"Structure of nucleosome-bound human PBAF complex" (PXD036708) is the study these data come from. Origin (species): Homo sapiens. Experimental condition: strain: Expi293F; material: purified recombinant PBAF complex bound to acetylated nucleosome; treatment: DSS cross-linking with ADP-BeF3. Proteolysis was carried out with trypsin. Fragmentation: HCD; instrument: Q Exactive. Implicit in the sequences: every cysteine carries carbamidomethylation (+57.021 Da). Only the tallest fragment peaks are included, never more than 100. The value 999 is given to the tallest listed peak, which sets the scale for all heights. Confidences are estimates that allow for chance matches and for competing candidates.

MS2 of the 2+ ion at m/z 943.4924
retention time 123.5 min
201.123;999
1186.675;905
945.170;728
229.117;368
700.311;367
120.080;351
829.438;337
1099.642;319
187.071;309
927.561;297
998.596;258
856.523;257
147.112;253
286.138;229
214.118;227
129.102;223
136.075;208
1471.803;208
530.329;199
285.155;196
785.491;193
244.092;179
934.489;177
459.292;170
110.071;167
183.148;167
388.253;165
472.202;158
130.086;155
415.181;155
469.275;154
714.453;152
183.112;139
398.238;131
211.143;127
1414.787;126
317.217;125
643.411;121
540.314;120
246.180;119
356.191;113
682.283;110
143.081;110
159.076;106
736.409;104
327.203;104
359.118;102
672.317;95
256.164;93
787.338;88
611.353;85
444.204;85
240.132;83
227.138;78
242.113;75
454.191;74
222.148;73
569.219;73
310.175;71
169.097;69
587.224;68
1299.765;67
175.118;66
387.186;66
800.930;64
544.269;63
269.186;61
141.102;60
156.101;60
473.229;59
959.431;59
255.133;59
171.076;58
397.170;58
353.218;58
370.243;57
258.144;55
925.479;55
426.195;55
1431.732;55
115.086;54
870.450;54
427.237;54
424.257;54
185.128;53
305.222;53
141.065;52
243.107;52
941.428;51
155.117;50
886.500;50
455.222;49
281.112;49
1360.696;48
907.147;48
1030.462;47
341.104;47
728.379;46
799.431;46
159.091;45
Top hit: DIGEGN[Deamidated]LSTAAAAALAAAAVK
Confidence: 0.99
Lower-ranked matches: n/a
Formula: C80H136N22O30; Explained intensity: 68%; Bond coverage: 19 of 20; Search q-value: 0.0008; Organism: Homo sapiens; Residues the ladder does not order: D1-I2
Ions assigned:
115.086 internal-AA-28
129.102 y(1)-18
130.086 y(1)-17
143.081 internal-AA
147.112 y(1)
159.076 internal-GE-28
185.128 internal-AL
187.071 internal-GE
201.123 a(2)
214.118 internal-AAA
229.117 b(2)
244.092 internal-GEG
246.180 y(2)
256.164 internal-AAL
258.144 a(3)
285.155 internal-AAAA
286.138 b(3)
317.217 y(3)
327.203 internal-AAAL
359.118 internal-GEGN[Deamidated]
370.243 y(4)-18
387.186 a(4)
388.253 y(4)
397.170 b(4)-18
415.181 b(4)
444.204 a(5)
454.191 b(5)-18
459.292 y(5)
472.202 b(5)
530.329 y(6)
569.219 b(6)-18
587.224 b(6)
643.411 y(7)
672.317 a(7)
700.311 b(7)
714.453 y(8)
736.409 y(17)^2
785.491 y(9)
787.338 b(8)
800.930 y(18)^2
829.438 y(19)^2
856.523 y(10)
927.561 y(11)
934.489 prec-18^2
941.428 b(10)-18
959.431 b(10)
998.596 y(12)
1030.462 b(11)
1099.642 y(13)
1186.675 y(14)
1299.765 y(15)
1414.787 y(16)
1471.803 y(17)